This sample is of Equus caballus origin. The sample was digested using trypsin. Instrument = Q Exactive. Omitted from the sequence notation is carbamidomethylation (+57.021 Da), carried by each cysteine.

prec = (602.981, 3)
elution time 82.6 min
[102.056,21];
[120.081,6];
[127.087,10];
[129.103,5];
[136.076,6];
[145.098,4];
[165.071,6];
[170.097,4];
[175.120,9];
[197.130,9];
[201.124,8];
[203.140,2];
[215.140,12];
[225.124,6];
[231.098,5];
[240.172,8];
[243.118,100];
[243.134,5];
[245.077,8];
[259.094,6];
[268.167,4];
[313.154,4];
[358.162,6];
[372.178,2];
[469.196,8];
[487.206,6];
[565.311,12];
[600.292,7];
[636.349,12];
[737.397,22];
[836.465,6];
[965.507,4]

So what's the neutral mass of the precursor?
Mass (neutral) 1805.921 Da, computed as (m/z − 1.00728) × 3.

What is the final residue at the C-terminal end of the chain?
R, arginine.

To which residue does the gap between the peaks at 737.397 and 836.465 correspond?
With a residue mass of 99.068, valine (V) matches the gap of 99.068.

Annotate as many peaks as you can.
175.120 y1 | 565.311 y4 | 636.349 y5 | 737.397 y6 | 836.465 y7 | 965.507 y8 | 243.134 b2 | 372.178 b3 | 487.206 b4 | 600.292 b5 | 225.124 b2-H2O | 469.196 b4-H2O | 102.056 a1 | 215.140 a2 | 201.124 int(VT) | 231.098 int(EE-CO) | 245.077 int(ED) | 259.094 int(EE) | 358.162 int(IED) | 136.076 imm(Y)

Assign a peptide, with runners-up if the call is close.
{"EIEDIIEEVTANYIR": "99%"}

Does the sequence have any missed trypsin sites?
Count: 0.

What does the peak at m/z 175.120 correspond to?
m/z 175.120 corresponds to y1, i.e. the last residue (R), charge 1+.